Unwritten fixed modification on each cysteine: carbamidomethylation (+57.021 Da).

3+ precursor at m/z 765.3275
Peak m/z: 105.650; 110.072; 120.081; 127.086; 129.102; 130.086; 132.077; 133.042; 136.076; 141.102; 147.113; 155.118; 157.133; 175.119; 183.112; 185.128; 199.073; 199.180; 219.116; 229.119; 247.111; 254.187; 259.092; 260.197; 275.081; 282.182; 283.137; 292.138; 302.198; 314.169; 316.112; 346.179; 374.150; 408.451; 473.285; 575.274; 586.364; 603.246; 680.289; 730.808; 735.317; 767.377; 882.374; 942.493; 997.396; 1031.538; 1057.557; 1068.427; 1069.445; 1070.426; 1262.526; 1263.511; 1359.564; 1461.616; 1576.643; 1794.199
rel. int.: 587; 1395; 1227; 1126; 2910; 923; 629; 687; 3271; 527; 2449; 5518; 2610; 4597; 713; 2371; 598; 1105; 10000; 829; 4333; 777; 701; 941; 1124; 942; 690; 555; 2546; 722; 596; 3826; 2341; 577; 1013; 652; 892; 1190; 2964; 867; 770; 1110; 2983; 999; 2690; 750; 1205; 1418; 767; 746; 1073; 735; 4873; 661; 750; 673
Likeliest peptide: M[+15.9949]VVNCVDTPGHADFCGEVDR
Confidence in the match: 0.99
Modifications: oxidation on M1 | Calculated monoisotopic mass: 2292.9562 Da | Backbone bonds with an ion: 12 of 19 | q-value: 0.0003 | Residues the ladder does not order: M1-V2, N4-D7, G16-D19
Peak identities: y1 = 175.119, y5 = 575.274, y6 = 735.317, y7 = 882.374, y8 = 997.396, y9 = 1068.427, y10++ = 603.246, y11 = 1262.526, y12 = 1359.564, y12++ = 680.289, y13++ = 730.808, b2 = 247.111, b3 = 346.179, b2-CH4SO = 183.112, b3-CH4SO = 282.182, a2 = 219.116, int(EV) = 229.119, int(NC) = 275.081, int(PGH) = 292.138, int(VNC) = 374.150, imm. H = 110.072, imm. F = 120.081, imm. C(cam) = 133.042

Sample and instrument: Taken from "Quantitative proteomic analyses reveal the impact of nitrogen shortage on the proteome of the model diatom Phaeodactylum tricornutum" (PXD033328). Biological source: Phaeodactylum tricornutum. Sample conditions: strain: Pt1 CCMP2561; material: cells; time: 7 days. Enzyme: trypsin. Mass spectrometer: Q Exactive HF. Fragmentation method: HCD.